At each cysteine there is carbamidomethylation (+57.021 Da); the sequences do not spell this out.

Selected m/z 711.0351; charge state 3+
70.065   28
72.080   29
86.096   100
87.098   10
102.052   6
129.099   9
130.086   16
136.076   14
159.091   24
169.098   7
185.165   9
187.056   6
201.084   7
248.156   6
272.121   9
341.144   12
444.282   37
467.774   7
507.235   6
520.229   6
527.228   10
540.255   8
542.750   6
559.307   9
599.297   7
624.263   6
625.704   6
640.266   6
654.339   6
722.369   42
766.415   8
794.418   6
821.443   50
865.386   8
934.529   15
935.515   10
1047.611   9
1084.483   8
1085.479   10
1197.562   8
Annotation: y2 +TK at 248.156, y4 +PV at 444.282, y5 +D at 559.307, y6 +Y at 722.369, y7 +V at 821.443, y8 +L at 934.529, y8^2+ at 467.774, y9 +L at 1047.611, b2 +EA at 201.084, b3 +A at 272.121, b11 at 1084.483, b12 +L at 1197.562, y1-NH3 at 130.086, b4-H2O at 341.144, b5-H2O at 527.228, internal-PA at 169.098, internal-PAGGWA at 540.255, imm(P) at 70.065, imm(V) at 72.080, imm(L/I) at 86.096, imm(Y) at 136.076, imm(W) at 159.091, imm(L/I) iso1 at 87.098, b11 iso1 at 1085.479
Peptide matches:
#1 EAASWPAGGWALLVYDPVTK [0.90]
Formula: C101H147N23O28 | Mass error: +2.3 ppm | Matched intensity: 81% | Protein match: Superoxide dismutase (sodA, I3RA82) | Precursor neutral mass: 2130.083 Da | Residues the ladder does not order: E1-A2, S4-A11, P17-V18, T19-K20

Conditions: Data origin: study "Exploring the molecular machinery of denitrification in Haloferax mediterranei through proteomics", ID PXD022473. Material from Haloferax mediterranei ATCC 33500 was analysed. The sample: strain: R-4 (ATCC 33500); material: membrane fraction (detergent micelles); genotype: wild type; treatment: anaerobic with 50 mM nitrate (denitrifying); time: 6 days anaerobic incubation; medium: 20% salt water with 0.5% yeast extract; extract: Triton X-100 solubilised membrane proteins; method: reversed-phase peptide LC, positive ESI QTOF, Auto MS/MS. Enzyme: trypsin. Fragmentation used: CID.